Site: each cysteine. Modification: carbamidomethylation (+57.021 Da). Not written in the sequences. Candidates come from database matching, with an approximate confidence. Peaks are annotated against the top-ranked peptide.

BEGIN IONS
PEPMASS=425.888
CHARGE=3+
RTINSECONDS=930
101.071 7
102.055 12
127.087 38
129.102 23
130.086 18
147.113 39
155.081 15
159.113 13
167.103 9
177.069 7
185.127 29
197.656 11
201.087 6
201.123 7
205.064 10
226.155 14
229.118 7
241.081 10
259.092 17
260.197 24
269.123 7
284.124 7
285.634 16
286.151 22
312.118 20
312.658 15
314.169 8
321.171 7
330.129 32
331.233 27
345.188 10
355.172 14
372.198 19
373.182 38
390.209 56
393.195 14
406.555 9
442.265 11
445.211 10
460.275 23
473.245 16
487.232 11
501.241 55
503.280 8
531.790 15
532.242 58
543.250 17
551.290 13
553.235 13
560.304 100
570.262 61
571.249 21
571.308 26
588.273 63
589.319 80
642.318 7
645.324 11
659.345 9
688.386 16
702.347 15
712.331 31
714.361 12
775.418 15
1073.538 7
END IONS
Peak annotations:
147.113 y1 +K
260.197 y2 +L
331.233 y3 +A
460.275 y4 +E
589.319 y5 +E
688.386 y6 +V
775.418 y7 +S
286.151 b2 +RE
373.182 b3 +S
501.241 b4 +Q
588.273 b5 +S
129.102 y1-H2O
130.086 y1-NH3
442.265 y4-H2O
571.308 y5-H2O
269.123 b2-NH3
355.172 b3-H2O
570.262 b5-H2O
571.249 b5-NH3
285.634 b5-H2O++
345.188 a3
473.245 a4
185.127 int AL
201.087 int EA
201.123 int VE-CO
229.118 int VE
241.081 int EE-H2O
259.092 int EE
312.118 int EEA-H2O
314.169 int EAL
330.129 int EEA
101.071 immonium Q
102.055 immonium E
Best match: RESQSVEEALK 99%
Elemental formula: C52H90N16O21
Explained intensity: 57%
Protein match: GMP synthase [glutamine-hydrolyzing] (GMPS, P49915)
Protein positions: 278-288
Measured neutral mass: 1274.642 Da
Residues the ladder does not order: R1-E2

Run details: Organism: Homo sapiens. Experimental condition: strain: HEK293; material: cells; extract: total proteome; method: SILAC labelling; fraction: 08. Proteolysis was carried out with trypsin. How were the ions fragmented? By HCD.